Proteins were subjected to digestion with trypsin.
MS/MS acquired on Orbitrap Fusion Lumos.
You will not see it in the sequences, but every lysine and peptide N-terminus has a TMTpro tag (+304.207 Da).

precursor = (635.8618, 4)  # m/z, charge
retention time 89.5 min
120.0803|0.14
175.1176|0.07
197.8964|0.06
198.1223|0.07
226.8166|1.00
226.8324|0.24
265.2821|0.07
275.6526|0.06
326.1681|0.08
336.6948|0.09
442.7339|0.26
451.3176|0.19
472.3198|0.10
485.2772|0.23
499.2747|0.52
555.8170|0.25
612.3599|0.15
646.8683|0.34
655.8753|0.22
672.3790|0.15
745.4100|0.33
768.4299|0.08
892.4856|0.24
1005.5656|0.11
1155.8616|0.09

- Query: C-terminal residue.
  Arginine, R.

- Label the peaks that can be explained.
  120.0803 imm F | 175.1176 y1+ | 326.1681 internal PDI | 336.6948 b3++ | 442.7339 b5++ | 472.3198 y4+ | 499.2747 b6++ | 555.8170 b7++ | 612.3599 b8++ | 646.8683 b9-H2O++ | 655.8753 b9++ | 672.3790 b3+ | 745.4100 y7+ | 768.4299 b11++ | 892.4856 y8+ | 1005.5656 y9+

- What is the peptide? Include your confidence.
  MVHPDIILSPQLFGSEILAR
Assignment confidence: very high

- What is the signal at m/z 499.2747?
  Assignment for m/z 499.2747: b6++, i.e. the first 6 residues (MVHPDI), charge 2+.

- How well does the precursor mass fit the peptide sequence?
  theoretical_mz=635.8612; error=+0.9 ppm.

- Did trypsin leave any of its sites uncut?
  It has none.

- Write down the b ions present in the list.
  b3, b5, b6, b7, b8, b9 and b11.